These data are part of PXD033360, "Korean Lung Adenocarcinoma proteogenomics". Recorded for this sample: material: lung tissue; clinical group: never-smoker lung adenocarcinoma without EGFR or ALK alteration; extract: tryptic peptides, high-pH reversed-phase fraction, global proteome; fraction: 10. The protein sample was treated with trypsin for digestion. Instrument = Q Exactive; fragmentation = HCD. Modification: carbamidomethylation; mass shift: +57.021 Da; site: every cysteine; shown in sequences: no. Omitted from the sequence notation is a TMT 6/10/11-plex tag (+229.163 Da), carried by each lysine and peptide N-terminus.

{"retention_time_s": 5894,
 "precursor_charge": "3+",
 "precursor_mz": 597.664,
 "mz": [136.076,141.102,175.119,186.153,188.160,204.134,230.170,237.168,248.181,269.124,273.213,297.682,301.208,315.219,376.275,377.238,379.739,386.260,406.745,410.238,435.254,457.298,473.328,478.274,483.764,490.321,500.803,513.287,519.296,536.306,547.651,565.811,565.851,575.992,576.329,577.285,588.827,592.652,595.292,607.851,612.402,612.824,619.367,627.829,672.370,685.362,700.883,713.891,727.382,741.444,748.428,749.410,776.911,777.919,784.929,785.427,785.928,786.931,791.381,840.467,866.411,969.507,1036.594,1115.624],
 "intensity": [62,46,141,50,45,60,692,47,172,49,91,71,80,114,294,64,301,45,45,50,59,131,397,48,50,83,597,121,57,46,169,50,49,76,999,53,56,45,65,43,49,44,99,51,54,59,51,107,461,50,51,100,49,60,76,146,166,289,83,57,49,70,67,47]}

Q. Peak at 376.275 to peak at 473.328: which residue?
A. A gap of 97.053 fits proline (P), residue mass 97.053.

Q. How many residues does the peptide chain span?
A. The peptide is 11 residues long.

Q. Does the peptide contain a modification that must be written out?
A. Modified: yes (oxidation on M2).

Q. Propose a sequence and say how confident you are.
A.
  AM(ox)EVDIEERPK (prob. 0.99)

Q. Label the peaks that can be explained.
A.
376.28 y1
473.33 y2
237.17 y2++
315.22 y3++
379.74 y4++
500.80 y6++
1115.62 y7
607.85 y8++
672.37 y9++
301.21 b1
577.29 b3
791.38 b5
612.40 y3-NH3
741.44 y4-NH3
435.25 y5-H2O++
513.29 b3-CH4SO
727.38 b5-CH4SO
840.47 b6-CH4SO
969.51 b7-CH4SO
273.21 a1
576.33 precursor-CH4SO+++
230.17 whole tag

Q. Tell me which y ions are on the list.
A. y1, y2, y3, y4, y6, y7, y8 and y9.

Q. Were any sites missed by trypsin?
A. No, none.

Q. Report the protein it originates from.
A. Nucleolar protein 16 (NOP16, Q9Y3C1), residues 75 to 85.

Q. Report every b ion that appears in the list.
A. b1, b3 and b5.